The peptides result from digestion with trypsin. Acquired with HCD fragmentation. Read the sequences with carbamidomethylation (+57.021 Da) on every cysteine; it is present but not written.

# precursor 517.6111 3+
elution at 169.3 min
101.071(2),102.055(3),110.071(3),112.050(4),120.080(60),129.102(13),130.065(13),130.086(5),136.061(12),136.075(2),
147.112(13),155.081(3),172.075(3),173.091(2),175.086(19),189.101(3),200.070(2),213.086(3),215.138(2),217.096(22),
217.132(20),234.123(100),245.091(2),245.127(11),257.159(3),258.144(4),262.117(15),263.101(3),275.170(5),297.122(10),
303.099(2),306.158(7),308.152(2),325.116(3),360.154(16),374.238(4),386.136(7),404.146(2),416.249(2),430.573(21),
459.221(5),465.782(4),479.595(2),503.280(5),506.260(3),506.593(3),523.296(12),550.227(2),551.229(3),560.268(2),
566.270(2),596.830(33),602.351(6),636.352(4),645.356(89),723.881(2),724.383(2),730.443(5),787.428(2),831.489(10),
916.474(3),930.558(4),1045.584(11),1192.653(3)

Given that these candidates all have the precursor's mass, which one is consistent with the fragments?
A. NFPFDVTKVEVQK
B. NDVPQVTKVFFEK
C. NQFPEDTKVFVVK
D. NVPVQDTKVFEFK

NFPFDVTKVEVQK, option A.

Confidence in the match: 99%
Interpreted peaks:
m/z 234.123: a2
m/z 645.356: y11++
m/z 120.080: Imm-F
m/z 596.830: y10++
m/z 430.573: y11+++
m/z 217.132: int FP-CO
m/z 360.154: int PFD
m/z 262.117: b2
m/z 129.102: y1-H2O
m/z 147.112: y1
m/z 523.296: y9++
m/z 245.127: int FP
m/z 1045.584: y9
m/z 831.489: y7
m/z 602.351: y5
m/z 275.170: y2
m/z 503.280: y4
m/z 459.221: int PFDV
m/z 730.443: y6
m/z 130.086: y1-NH3
m/z 374.238: y3
m/z 258.144: y2-NH3
m/z 930.558: y8
m/z 465.782: y8++
m/z 636.352: y11-H2O++
m/z 1192.653: y10
m/z 263.101: int FD
m/z 257.159: y2-H2O
m/z 102.055: Imm-E
m/z 245.091: b2-NH3
m/z 101.071: Imm-Q
m/z 560.268: int PFDVT
m/z 479.595: y12+++
m/z 416.249: y7++